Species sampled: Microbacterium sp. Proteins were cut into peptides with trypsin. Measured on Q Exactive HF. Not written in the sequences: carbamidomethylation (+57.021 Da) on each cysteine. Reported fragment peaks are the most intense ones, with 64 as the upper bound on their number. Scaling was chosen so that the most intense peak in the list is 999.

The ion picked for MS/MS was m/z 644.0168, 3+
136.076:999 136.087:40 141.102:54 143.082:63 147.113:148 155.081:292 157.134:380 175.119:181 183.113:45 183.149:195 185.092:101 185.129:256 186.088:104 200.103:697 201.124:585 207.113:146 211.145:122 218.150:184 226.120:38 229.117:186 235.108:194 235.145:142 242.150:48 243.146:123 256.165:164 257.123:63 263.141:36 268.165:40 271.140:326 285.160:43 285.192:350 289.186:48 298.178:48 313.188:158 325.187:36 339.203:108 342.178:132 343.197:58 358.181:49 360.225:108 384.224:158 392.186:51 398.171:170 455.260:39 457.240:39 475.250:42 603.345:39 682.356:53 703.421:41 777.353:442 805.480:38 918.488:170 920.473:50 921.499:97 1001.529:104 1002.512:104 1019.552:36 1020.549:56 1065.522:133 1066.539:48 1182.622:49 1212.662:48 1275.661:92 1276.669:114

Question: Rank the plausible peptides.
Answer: AGAIAALSPIM(ox)SEVKDAAAK
P(correct): 99%

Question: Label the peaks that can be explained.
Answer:
147.113: y1
218.150: y2
289.186: y3
360.225: y4
475.250: y5
603.345: y6
918.488: y9
1065.522: y10
1275.661: y12
200.103: b3
313.188: b4
384.224: b5
455.260: b6
201.124: y2-17
343.197: y4-17
457.240: y5-18
1001.529: y10-64
285.192: a4
242.150: internal-GAI
256.165: internal-AIA
298.178: internal-LSP
358.181: internal-PIM(ox)
1276.669: y12 isotope

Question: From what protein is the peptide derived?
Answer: Phosphoribosylformylglycinamidine synthase subunit PurQ (purQ, A0A4Y4B8N4, Microbacterium maritypicum), residues 60 to 79.

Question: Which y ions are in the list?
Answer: y1, y2, y3, y4, y5, y6, y9, y10 and y12.

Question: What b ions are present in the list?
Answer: b3, b4, b5 and b6.